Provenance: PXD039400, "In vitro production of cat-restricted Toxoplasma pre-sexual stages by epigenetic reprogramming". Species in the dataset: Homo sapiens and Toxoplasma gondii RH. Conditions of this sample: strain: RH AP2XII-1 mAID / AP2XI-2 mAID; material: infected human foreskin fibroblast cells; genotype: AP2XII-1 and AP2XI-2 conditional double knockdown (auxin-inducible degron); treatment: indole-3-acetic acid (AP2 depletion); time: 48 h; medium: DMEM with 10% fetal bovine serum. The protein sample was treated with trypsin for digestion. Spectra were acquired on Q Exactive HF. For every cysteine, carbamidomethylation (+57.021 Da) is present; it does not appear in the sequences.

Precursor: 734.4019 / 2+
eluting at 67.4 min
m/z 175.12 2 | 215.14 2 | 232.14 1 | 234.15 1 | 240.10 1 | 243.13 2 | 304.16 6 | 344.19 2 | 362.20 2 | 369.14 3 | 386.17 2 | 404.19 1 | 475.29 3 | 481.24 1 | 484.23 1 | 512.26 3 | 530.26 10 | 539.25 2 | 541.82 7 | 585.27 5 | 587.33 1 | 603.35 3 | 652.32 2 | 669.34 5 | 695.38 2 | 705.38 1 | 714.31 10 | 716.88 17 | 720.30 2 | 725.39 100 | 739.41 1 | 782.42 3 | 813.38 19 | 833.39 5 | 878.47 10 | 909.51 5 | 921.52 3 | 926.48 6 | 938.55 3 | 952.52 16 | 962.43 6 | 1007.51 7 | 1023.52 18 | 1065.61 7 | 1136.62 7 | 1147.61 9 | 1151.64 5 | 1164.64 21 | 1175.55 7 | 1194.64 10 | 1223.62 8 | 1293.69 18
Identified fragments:
precursor-H2O^2 725.39
b10 1164.64
b11 1293.69
y8-NH3 952.52
y4 530.26
y10-NH3 1194.64
b10-NH3 1147.61
y9-NH3 1065.61
y9^2 541.82
y2 304.16
y5-NH3 669.34
y6-NH3 782.42
b8 938.55
b8-NH3 921.52
b3-NH3 369.14
y1 175.12
b5-NH3 539.25
b3 386.17
b4-H2O 481.24
b2-NH3 240.10
Likeliest peptide: QQELGLLRPEER (confidence 90%)
PTMs: none | Calculated monoisotopic mass: 1466.7841 Da | Cleavages seen: 4 of 11 | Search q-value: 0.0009 | Protein: Toxofilin (BN1205_031770, B9QND9) | Position in protein: 69-80 | Species: Toxoplasma gondii | Measured neutral mass: 1466.789 Da | Order not fixed by the main ion series: Q1-E3, L4-R8, P9-E10
Likely interfering peptide: LETNEFQQLQSK/2 at m/z 732.87, with y2 234.15, b2 243.13, y3 362.20, y4 475.29, y5 603.35, y7 878.47